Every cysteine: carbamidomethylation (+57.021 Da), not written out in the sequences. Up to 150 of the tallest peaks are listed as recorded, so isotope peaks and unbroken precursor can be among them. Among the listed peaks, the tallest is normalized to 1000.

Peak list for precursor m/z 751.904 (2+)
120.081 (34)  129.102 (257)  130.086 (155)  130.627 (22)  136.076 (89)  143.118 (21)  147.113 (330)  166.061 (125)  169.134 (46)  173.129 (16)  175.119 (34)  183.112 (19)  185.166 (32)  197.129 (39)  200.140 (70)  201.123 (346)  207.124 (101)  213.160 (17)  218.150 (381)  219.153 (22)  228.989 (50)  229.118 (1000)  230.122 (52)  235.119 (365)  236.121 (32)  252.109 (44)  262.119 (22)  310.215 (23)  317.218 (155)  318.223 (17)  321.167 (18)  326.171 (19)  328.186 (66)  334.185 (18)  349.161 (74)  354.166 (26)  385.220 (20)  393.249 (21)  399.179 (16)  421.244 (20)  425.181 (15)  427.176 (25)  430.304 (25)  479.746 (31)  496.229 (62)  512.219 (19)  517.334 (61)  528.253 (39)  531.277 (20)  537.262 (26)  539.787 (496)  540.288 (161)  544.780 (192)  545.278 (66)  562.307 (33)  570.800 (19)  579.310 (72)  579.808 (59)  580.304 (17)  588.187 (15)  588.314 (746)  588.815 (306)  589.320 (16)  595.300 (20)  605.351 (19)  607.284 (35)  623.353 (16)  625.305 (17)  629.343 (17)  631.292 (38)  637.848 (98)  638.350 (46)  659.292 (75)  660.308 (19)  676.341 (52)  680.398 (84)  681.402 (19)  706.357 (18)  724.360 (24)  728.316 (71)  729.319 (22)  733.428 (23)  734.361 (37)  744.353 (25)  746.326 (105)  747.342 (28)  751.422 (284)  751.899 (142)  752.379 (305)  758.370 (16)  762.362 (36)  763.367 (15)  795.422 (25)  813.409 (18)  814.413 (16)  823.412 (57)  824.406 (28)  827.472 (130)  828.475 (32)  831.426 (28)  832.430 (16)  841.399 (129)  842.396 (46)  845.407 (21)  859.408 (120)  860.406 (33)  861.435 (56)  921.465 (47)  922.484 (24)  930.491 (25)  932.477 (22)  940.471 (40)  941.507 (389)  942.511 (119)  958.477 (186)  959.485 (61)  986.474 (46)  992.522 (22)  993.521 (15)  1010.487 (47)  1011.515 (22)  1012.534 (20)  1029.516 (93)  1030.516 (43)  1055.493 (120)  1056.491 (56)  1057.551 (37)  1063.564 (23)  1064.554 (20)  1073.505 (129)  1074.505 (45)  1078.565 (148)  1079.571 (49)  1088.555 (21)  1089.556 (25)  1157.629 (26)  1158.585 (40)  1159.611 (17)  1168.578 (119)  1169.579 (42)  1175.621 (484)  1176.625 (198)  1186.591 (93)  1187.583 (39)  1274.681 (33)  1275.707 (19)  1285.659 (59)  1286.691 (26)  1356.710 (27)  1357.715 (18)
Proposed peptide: VEVPHNFYSIVAK
Confidence in the match: 99%
Close rivals: none
Modified residues: none; Share of listed intensity explained: 74%; Backbone bonds with an ion: 11 of 12; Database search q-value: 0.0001; Order not shown by the fragments: V1-E2
Fragment assignments:
120.081 immonium F
129.102 y1-H2O
130.086 y1-NH3
136.076 immonium Y
147.113 y1
169.134 internal VP-CO
185.166 internal IV-CO
197.129 internal VP
200.140 y2-H2O
201.123 a2
207.124 internal PH-CO
213.160 internal IV
218.150 y2
219.153 y2+i
229.118 b2
230.122 b2+i
235.119 internal PH
236.121 internal PH+i
252.109 internal HN
262.119 internal NF
317.218 y3
318.223 y3+i
326.171 internal EVP
328.186 b3
334.185 internal VPH
349.161 internal PHN
399.179 internal HNF
425.181 internal NFY
430.304 y4
496.229 internal PHNF
517.334 y5
528.253 b9-H2O^2
531.277 y9-NH3^2
537.262 b9^2
539.787 y9^2
540.288 y9^2+i
579.310 y10-H2O^2
579.808 y10-H2O^2+i
588.314 y10^2
588.815 y10^2+i
589.320 y10^2+2i
637.848 y11^2
638.350 y11^2+i
659.292 internal PHNFY
676.341 b6
680.398 y6
681.402 y6+i
746.326 internal PHNFYS
751.899 precursor^2
823.412 b7
827.472 y7
828.475 y7+i
941.507 y8
942.511 y8+i
958.477 a8
959.485 a8+i
986.474 b8
1055.493 b9-H2O
1056.491 b9-H2O+i
1073.505 b9
1074.505 b9+i
1078.565 y9
1079.571 y9+i
1158.585 y10-NH3
1168.578 b10-H2O
1169.579 b10-H2O+i
1175.621 y10
1176.625 y10+i
1186.591 b10
1274.681 y11
1285.659 b11

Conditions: Recorded for this sample: organism: Metallosphaera javensis; material: whole cells; treatment: none (host monoculture). The enzyme used for digestion was trypsin. Instrument: Orbitrap Exploris 480 (fragmentation by HCD).